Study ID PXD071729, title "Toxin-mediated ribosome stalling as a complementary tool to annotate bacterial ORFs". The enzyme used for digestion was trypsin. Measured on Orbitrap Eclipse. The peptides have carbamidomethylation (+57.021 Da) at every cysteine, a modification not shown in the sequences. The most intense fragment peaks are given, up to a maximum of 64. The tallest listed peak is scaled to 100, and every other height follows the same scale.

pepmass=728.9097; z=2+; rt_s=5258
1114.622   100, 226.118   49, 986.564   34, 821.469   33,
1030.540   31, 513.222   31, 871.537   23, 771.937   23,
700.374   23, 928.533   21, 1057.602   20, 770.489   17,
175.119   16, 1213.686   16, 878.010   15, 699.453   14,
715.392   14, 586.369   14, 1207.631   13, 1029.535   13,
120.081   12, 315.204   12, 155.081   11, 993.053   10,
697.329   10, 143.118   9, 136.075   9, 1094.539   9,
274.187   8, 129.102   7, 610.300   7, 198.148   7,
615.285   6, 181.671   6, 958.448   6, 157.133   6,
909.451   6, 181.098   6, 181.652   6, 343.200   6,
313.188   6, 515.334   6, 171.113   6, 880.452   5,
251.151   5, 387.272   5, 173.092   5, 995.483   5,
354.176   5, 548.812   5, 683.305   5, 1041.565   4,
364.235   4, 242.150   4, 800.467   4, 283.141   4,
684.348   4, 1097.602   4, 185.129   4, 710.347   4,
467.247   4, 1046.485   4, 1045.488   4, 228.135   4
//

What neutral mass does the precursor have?
Neutral mass: 1455.805 Da; formula: (m/z − 1.00728) × 2.

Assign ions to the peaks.
175.119 y1 +R, 274.187 y2 +V, 387.272 y3 +I, 515.334 y4 +Q, 586.369 y5 +A, 699.453 y6 +L, 770.489 y7 +A, 871.537 y8 +T, 986.564 y9 +D, 1057.602 y10 +A, 1114.622 y11 +G, 1213.686 y12 +V, 173.092 b2 +AT, 343.200 b4 +AV, 1097.602 y11-NH3, 548.812 y11-H2O 2+, 155.081 b2-H2O, 226.118 b3-H2O, 315.204 a4, 143.118 AV-CO internal, 157.133 AL-CO internal, 171.113 AV internal, 185.129 AL internal, 228.135 AVG internal, 242.150 QI internal, 313.188 LAQ internal

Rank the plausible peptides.
  ATAVGADTALAQIVR (firm, 99%)

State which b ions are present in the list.
b2 and b4.

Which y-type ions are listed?
y1, y2, y3, y4, y5, y6, y7, y8, y9, y10, y11 and y12.

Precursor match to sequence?
The theoretical m/z is 728.9095, which gives an error of +0.2 ppm.

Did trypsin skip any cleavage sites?
No site was missed.